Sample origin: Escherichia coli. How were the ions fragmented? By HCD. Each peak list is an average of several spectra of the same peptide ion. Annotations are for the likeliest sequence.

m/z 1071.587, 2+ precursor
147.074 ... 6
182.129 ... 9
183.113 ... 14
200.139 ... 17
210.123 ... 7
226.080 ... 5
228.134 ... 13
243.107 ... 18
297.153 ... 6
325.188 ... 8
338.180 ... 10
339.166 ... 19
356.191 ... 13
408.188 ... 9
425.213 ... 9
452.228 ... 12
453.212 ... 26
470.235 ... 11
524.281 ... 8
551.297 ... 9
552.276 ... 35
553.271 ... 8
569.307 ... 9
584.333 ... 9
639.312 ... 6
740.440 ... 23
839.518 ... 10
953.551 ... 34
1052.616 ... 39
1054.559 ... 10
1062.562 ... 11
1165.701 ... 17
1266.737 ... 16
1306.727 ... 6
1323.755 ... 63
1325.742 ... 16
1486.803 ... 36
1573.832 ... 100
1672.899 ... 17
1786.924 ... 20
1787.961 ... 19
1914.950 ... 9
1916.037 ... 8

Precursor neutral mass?
The m/z less the proton mass (1.00728), all multiplied by 2, is 2141.159 Da.

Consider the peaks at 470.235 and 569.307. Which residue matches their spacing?
Gap 99.072: valine (V), residue mass 99.068.

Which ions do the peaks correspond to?
* 147.074 = y1 +Q
* 584.333 = y5
* 740.440 = y6 +R
* 839.518 = y7 +V
* 953.551 = y8 +N
* 1052.616 = y9 +V
* 1165.701 = y10 +I
* 1266.737 = y11 +T
* 1323.755 = y12 +G
* 1486.803 = y13 +Y
* 1573.832 = y14 +S
* 1672.899 = y15 +V
* 1786.924 = y16 +N
* 228.134 = b2 +QV
* 356.191 = b3 +Q
* 470.235 = b4 +N
* 569.307 = b5 +V
* 1306.727 = y12-NH3
* 210.123 = b2-H2O
* 338.180 = b3-H2O
* 339.166 = b3-NH3
* 452.228 = b4-H2O
* 453.212 = b4-NH3
* 551.297 = b5-H2O
* 552.276 = b5-NH3
* 639.312 = b6-NH3
* 200.139 = a2
* 1062.562 = parent-H2O²⁺
* 243.107 = internal QN
* 325.188 = internal PVQ
* 553.271 = b5-NH3+i

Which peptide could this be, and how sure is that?
QVQNVSYGTIVNVRPVQIQ
Certainty: 0.99

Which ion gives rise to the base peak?
m/z 1573.832, ion y14, the last 14 residues (SYGTIVNVRPVQIQ), charge 1+.